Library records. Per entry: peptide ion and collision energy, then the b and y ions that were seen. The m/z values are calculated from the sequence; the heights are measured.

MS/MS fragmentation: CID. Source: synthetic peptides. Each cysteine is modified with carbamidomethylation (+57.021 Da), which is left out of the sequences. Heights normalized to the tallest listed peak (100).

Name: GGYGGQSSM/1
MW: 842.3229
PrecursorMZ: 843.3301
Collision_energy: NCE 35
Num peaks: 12
278.114 5 b3
324.122 5 y3
335.135 9 b4
392.156 9 b5
452.181 20 y4
509.202 18 y5
520.215 84 b6
566.224 53 y6
607.247 80 b7
694.279 100 b8
729.287 69 y7
786.309 4 y8

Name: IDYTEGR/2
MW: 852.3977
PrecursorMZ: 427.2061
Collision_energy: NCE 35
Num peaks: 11
229.118 41 b2
232.140 7 y2
313.151 9 y5++
361.183 15 y3
370.664 2 y6++
392.182 11 b3
462.231 26 y4
493.229 5 b4
622.272 3 b5
625.294 100 y5
740.321 25 y6

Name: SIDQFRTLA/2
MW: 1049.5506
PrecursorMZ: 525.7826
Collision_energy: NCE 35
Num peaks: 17
201.123 13 b2
203.139 2 y2
304.187 4 y3
316.150 7 b3
368.211 1 y6++
424.717 8 b7++
425.725 13 y7++
444.209 7 b4
460.288 19 y4
481.259 100 b8++
591.277 8 b5
607.356 23 y5
735.415 12 y6
747.378 16 b6
848.426 17 b7
850.442 62 y7
961.510 2 b8

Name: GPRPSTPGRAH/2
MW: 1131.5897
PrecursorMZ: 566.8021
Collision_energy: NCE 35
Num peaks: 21
227.114 4 y2
269.148 6 y5++
311.183 30 b3
347.188 2 b7++
383.215 5 y3
408.235 1 b4
440.236 8 y4
453.749 82 b9++
489.267 45 b10++
489.765 45 y9++
495.267 5 b5
537.289 32 y5
538.291 32 y10++
596.315 12 b6
638.337 5 y6
725.369 2 y7
750.389 4 b8
822.422 100 y8
906.490 4 b9
977.528 3 b10
978.523 9 y9

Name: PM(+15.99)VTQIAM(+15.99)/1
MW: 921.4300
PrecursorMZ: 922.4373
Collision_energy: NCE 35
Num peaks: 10
344.164 19 b3
350.174 2 y3
445.212 11 b4
478.233 8 y4
573.270 37 b5
579.281 11 y5
678.349 6 y6
686.354 100 b6
757.391 77 b7
825.384 1 y7

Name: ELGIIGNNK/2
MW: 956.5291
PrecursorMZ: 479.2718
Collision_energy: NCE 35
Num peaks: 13
243.134 5 b2
261.156 1 y2
300.155 2 b3
358.208 3 y7++
375.199 3 y3
413.239 10 b4
414.751 4 y8++
432.220 75 y4
526.324 7 b5
545.304 100 y5
658.388 3 y6
715.410 18 y7
828.494 2 y8